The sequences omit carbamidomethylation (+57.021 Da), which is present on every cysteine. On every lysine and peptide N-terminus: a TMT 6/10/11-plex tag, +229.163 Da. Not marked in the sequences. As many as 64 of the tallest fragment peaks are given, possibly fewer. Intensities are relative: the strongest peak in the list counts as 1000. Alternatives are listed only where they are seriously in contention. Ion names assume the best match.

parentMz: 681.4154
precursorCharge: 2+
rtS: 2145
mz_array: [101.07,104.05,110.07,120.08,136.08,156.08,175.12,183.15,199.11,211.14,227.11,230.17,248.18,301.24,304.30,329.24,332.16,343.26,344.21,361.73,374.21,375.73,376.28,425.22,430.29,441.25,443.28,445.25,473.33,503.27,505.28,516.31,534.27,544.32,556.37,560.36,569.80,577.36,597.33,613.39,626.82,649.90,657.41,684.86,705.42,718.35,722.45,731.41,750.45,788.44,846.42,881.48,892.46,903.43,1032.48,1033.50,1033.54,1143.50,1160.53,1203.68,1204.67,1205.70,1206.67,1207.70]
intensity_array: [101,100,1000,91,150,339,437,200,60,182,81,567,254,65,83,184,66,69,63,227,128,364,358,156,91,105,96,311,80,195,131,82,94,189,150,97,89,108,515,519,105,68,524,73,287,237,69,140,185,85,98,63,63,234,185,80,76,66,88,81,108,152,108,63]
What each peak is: 376.28 [y1 +K], 560.36 [y3 +PS], 657.41 [y4 +P], 329.24 [b1 +V], 430.29 [b2 +T], 577.36 [b3 +F], 705.42 [b4 +Q], 301.24 [a1], 101.07 [imm. Q], 120.08 [imm. F], 230.17 [intact tag]
Matches:
1. VTFQPPSK (confidence 98%)
Modifications: only the fixed ones | Elemental formula: C58[13C]8H106N12[15N]2O16 | Calculated mass: 1360.8120 Da | Intensity explained: 22% | Bond coverage: 6 of 7 | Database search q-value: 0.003 | Source protein: Shootin-1 (Shtn1, A0MZ67) | Location: 555-562 | Order not fixed by the main ion series: P6-S7

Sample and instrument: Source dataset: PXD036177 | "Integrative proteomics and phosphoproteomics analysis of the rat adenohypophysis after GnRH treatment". The sample originates from Rattus norvegicus. The sample was digested using trypsin. MS/MS on Q Exactive HF, fragmentation by HCD.